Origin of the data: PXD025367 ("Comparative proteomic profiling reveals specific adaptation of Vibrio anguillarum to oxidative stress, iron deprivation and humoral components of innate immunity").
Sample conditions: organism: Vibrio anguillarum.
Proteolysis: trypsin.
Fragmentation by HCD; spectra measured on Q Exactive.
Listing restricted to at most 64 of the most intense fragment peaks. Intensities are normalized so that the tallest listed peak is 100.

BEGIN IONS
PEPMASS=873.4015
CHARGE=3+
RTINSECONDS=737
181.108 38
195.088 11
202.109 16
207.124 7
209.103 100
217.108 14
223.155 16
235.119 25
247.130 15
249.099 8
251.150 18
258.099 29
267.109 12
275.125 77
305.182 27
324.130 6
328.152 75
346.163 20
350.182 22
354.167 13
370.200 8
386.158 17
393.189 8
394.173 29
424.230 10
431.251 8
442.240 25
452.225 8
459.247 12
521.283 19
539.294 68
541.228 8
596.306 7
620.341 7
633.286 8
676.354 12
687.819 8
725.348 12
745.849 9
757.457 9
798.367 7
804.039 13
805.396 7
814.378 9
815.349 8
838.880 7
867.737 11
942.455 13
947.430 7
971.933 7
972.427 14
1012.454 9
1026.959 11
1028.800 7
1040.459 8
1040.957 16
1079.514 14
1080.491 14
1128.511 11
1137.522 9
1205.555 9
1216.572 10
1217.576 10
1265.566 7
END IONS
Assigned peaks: 305.182 -> y3, 442.240 -> y4, 539.294 -> y5, 676.354 -> y6, 805.396 -> y7, 942.455 -> y8, 1079.514 -> y9, 1216.572 -> y10, 745.849 -> y12^2, 814.378 -> y13^2, 947.430 -> y15^2, 1205.555 -> y19^2, 804.039 -> y19^3, 209.103 -> b2, 346.163 -> b3, 459.247 -> b4, 596.306 -> b5, 725.348 -> b6, 1128.511 -> b9, 1265.566 -> b10, 633.286 -> b10^2, 838.880 -> b13^2, 971.933 -> b15^2, 1040.459 -> b16^2, 424.230 -> y4-18, 521.283 -> y5-18, 328.152 -> b3-18, 181.108 -> a2, 431.251 -> a4, 195.088 -> internal HG, 207.124 -> internal HP-28, 223.155 -> internal HL-28, 235.119 -> internal HP, 247.130 -> internal HH-28, 249.099 -> internal HE-18, 251.150 -> internal HL, 267.109 -> internal HE, 275.125 -> internal HH, 393.189 -> internal PHGT, 541.228 -> internal HEHH, 972.427 -> b15^2+i, 1040.957 -> b16^2+i, 1217.576 -> y10+i
Proposed peptide: HAHLHEHEHHHHHHEHPHGTK (almost certain, 99%)
Mods: none | Error: -0.3 ppm | Intensity explained: 76% | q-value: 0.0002 | Observed mass: 2617.183 Da